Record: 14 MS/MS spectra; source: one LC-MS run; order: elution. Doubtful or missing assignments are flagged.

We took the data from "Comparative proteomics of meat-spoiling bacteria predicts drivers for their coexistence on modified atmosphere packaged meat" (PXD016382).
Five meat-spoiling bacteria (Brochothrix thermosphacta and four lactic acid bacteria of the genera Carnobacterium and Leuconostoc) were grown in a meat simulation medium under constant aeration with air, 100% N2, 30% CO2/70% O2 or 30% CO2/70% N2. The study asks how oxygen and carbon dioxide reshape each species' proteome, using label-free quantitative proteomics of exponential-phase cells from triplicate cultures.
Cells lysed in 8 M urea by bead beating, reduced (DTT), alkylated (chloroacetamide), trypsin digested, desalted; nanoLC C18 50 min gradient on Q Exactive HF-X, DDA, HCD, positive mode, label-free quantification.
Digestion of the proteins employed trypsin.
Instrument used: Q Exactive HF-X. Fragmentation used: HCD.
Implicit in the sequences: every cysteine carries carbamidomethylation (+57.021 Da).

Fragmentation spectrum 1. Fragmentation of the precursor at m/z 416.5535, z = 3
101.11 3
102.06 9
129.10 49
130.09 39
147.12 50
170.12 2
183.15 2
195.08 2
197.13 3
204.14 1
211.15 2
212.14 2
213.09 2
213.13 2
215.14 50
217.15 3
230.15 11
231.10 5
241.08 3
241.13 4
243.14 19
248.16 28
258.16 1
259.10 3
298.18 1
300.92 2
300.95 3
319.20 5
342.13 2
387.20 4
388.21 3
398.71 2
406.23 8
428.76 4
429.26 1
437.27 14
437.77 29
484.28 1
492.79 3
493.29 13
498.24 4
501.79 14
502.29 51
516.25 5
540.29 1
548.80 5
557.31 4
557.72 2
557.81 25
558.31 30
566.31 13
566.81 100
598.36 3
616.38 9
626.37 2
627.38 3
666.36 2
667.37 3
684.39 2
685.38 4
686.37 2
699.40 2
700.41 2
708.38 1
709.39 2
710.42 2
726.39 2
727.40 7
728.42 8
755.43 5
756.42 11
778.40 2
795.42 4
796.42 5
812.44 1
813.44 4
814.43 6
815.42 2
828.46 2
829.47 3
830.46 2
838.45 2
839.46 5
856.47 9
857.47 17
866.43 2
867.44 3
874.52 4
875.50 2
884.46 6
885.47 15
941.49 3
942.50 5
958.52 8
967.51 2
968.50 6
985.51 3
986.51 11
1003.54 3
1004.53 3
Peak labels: no ion series assigned
Proposed sequence: no confident match

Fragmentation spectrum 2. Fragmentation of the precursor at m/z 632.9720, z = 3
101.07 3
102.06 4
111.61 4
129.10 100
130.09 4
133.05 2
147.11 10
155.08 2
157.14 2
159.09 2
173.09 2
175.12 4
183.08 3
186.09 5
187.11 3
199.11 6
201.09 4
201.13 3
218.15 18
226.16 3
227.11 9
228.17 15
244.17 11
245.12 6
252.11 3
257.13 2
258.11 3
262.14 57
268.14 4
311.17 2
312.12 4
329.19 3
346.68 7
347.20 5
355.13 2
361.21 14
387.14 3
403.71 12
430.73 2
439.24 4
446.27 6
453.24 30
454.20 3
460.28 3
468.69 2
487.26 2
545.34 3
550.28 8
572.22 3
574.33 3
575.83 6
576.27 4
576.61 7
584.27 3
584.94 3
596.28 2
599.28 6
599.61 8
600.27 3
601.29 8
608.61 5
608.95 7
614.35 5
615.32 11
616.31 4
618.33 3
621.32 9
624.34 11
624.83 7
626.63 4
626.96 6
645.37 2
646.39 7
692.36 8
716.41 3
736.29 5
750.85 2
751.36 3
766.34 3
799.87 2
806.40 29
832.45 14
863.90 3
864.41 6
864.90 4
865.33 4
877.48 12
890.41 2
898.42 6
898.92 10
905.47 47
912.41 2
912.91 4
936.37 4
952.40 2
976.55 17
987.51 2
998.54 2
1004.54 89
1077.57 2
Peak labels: no ion series assigned
Proposed sequence: none found

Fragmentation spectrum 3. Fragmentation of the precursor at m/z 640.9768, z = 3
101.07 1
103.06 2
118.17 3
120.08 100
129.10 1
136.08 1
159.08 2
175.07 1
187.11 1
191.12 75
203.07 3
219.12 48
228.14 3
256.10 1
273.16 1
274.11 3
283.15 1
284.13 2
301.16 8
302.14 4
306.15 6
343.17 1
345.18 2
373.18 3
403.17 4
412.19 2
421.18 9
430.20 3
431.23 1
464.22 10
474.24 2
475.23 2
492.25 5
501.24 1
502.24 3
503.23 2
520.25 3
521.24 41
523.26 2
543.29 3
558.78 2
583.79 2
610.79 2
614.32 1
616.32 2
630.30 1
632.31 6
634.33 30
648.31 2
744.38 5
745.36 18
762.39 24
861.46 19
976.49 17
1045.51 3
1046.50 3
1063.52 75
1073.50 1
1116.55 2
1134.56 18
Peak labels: no ion series assigned
Proposed sequence: unknown

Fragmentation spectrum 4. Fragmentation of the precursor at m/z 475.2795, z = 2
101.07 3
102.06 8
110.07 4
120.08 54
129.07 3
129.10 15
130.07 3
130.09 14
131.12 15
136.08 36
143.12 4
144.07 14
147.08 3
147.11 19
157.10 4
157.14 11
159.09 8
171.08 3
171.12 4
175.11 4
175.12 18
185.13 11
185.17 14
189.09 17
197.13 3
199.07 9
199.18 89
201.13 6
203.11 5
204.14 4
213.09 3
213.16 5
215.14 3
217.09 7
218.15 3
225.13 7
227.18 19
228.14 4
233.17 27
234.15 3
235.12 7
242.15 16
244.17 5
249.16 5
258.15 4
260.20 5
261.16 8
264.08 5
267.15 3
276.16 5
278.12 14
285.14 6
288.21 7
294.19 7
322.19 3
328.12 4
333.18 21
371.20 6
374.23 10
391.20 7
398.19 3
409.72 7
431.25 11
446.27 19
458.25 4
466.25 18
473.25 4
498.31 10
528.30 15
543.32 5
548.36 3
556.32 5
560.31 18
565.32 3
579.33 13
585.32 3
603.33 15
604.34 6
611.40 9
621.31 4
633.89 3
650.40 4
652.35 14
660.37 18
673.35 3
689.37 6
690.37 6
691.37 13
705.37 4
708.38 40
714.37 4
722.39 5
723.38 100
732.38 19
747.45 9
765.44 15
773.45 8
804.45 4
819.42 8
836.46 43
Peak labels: 147.11 y1 +K, 276.16 y2 +E, 333.18 y3 +G, 446.27 y4 +L, 560.31 y5 +N, 723.38 y6 +Y, 836.46 y7 +L, 227.18 b2 +LL, 129.10 y1-H2O, 130.09 y1-NH3, 258.15 y2-H2O, 705.37 y6-H2O, 199.18 a2, 391.20 internal-LYN, 102.06 Imm-E, 136.08 Imm-Y
Proposed sequence: LLYNLGEK
Reliability: 99%

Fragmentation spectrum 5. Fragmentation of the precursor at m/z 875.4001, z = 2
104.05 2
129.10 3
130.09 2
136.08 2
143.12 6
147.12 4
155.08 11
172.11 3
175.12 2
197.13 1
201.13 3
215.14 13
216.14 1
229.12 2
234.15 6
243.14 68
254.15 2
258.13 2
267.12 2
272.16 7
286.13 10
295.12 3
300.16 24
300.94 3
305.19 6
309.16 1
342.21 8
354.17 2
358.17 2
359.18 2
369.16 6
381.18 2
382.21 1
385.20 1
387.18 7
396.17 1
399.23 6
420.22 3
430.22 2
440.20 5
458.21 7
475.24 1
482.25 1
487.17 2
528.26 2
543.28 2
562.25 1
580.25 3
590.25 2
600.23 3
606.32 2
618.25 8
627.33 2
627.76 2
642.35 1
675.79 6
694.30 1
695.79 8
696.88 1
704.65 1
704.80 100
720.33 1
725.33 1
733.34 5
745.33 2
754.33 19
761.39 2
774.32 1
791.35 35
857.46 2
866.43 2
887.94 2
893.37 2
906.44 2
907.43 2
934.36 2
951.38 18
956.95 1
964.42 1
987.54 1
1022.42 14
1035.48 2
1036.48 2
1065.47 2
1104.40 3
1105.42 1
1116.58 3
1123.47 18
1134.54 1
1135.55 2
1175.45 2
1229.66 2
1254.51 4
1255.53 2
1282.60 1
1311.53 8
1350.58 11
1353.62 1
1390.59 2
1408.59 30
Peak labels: no ion series assigned
Proposed sequence: unidentified

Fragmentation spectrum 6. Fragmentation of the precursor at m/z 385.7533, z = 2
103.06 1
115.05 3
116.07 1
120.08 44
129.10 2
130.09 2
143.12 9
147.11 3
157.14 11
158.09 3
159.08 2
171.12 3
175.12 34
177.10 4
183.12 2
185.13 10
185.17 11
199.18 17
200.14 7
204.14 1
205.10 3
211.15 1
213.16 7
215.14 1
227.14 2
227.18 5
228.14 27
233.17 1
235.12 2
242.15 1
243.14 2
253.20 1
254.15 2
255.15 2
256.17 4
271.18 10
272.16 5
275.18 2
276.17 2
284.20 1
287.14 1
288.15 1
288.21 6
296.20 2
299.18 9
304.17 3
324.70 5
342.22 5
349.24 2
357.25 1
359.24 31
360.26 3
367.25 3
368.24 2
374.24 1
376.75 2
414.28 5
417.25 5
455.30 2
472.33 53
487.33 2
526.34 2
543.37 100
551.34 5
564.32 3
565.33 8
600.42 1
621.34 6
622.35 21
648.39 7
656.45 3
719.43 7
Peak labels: 175.12 y1 +R, 288.21 y2 +I, 359.24 y3 +A, 472.33 y4 +L, 543.37 y5 +A, 656.45 y6 +I, 115.05 b2 +GG, 228.14 b3 +I, 299.18 b4 +A, 158.09 y1-NH3, 271.18 y2-NH3, 342.22 y3-NH3, 455.30 y4-NH3, 526.34 y5-NH3, 200.14 a3, 376.75 p-H2O(2+), 143.12 internal-GI-CO, 157.14 internal-IA-CO, 171.12 internal-GI, 185.13 internal-IA, 242.15 internal-GIA, 256.17 internal-ALA
Proposed sequence: GGIALAIR
Reliability: 95%
Probable co-eluting peptide: LILVAPHGPLK/3 at m/z 386.59, with 147.11 y1, 227.18 b2, 357.25 y3, 414.28 y4, 551.34 y5, 648.39 y6, 719.43 y7

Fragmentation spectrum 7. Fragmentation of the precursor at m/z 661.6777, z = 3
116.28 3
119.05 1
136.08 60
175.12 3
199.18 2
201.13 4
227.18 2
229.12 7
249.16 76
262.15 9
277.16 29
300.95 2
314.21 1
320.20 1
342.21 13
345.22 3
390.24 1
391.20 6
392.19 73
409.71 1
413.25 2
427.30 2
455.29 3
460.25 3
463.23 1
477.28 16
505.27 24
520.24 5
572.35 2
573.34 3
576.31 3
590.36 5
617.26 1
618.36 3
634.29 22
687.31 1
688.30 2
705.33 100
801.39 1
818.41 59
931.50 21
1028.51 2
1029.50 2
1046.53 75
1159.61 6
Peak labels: no ion series assigned
Proposed sequence: unidentified

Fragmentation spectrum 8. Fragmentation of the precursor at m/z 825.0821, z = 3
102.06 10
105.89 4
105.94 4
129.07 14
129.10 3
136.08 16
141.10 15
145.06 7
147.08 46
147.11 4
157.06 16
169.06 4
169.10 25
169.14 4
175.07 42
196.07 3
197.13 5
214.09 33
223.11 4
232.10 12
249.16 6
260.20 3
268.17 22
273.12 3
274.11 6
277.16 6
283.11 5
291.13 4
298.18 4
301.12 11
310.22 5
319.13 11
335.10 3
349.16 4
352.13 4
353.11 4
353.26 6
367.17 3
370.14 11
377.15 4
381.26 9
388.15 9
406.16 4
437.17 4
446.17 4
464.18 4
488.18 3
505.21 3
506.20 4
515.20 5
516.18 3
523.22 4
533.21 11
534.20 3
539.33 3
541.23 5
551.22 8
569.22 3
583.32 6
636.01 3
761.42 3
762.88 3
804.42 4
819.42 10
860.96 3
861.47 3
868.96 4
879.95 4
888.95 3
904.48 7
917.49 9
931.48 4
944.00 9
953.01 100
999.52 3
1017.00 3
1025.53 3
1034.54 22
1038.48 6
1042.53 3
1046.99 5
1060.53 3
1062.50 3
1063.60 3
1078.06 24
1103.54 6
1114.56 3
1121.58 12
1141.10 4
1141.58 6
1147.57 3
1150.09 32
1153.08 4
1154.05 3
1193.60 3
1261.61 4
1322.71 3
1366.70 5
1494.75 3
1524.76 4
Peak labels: no ion series assigned
Proposed sequence: not identified

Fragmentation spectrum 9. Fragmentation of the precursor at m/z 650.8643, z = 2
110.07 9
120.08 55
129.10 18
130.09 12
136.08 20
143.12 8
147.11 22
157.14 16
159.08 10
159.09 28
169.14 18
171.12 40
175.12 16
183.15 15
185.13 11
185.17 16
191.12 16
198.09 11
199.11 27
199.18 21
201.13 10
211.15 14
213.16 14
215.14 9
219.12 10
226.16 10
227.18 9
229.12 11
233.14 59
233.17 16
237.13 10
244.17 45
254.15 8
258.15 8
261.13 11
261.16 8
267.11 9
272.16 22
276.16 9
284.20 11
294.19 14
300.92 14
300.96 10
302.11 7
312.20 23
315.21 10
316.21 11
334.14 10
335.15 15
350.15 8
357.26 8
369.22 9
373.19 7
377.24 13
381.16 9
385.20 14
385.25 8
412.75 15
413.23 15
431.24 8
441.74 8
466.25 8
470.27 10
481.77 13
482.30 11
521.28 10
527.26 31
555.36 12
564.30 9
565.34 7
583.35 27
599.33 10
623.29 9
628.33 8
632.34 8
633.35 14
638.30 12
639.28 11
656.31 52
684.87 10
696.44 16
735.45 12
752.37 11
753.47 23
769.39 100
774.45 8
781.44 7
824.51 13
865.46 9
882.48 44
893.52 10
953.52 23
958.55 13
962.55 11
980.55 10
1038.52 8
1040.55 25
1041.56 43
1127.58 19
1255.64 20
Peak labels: no ion series assigned
Proposed sequence: no peptide assigned

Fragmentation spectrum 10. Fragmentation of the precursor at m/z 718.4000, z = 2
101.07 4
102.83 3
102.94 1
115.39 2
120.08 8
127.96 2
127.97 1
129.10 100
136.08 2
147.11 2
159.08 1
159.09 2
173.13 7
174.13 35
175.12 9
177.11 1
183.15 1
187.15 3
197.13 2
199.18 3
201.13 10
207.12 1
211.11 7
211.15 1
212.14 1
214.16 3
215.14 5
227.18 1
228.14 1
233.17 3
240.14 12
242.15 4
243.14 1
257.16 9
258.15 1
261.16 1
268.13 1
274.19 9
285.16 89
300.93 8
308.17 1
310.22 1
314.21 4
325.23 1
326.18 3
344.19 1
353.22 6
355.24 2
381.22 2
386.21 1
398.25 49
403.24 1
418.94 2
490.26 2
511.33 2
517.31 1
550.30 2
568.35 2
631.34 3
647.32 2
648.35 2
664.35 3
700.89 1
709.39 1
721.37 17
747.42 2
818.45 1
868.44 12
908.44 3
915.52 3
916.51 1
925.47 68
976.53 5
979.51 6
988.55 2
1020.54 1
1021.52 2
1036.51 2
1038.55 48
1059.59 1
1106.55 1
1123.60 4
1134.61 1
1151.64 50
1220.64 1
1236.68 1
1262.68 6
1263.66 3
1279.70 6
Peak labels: no ion series assigned
Proposed sequence: none found

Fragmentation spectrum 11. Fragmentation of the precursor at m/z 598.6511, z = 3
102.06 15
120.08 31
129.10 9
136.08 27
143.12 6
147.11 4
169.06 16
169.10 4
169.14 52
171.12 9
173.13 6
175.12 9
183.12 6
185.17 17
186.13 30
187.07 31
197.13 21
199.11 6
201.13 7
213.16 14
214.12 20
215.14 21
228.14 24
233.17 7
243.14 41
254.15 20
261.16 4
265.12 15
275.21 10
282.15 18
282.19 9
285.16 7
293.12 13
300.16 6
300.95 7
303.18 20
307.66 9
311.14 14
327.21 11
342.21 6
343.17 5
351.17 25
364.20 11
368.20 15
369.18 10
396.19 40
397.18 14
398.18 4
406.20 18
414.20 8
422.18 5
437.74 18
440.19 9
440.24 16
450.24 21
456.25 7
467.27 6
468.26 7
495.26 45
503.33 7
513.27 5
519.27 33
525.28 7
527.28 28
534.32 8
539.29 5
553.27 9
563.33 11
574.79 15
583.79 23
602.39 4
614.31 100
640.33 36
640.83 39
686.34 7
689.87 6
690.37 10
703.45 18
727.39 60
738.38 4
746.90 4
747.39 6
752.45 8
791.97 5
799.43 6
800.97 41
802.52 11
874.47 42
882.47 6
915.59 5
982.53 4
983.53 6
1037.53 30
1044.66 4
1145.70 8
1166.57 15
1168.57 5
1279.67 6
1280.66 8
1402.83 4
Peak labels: no ion series assigned
Proposed sequence: no peptide assigned

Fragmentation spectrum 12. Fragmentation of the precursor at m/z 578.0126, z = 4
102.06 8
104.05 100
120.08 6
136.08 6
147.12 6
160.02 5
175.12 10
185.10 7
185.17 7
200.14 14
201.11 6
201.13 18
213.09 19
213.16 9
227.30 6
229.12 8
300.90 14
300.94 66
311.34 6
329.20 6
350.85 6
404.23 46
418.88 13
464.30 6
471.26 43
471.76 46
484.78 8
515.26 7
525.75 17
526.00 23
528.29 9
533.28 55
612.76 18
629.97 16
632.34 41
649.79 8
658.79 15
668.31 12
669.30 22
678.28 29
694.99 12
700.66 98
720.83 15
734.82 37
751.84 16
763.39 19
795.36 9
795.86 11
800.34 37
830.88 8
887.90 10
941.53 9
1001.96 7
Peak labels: no ion series assigned
Proposed sequence: no confident match

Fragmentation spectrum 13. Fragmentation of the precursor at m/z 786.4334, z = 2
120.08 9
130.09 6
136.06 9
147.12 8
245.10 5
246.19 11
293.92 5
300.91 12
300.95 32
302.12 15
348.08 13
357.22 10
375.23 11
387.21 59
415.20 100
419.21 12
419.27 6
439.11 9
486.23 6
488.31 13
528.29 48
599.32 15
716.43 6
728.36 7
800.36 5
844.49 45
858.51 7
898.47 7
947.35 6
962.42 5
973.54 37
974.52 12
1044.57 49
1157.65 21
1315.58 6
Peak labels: no ion series assigned
Proposed sequence: no reliable match

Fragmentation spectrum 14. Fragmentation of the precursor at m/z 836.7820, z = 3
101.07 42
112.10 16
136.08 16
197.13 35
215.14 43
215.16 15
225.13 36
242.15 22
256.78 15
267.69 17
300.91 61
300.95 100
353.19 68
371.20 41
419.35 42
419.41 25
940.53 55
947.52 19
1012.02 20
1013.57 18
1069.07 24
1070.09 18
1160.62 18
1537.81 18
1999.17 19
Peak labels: no ion series assigned
Proposed sequence: no confident match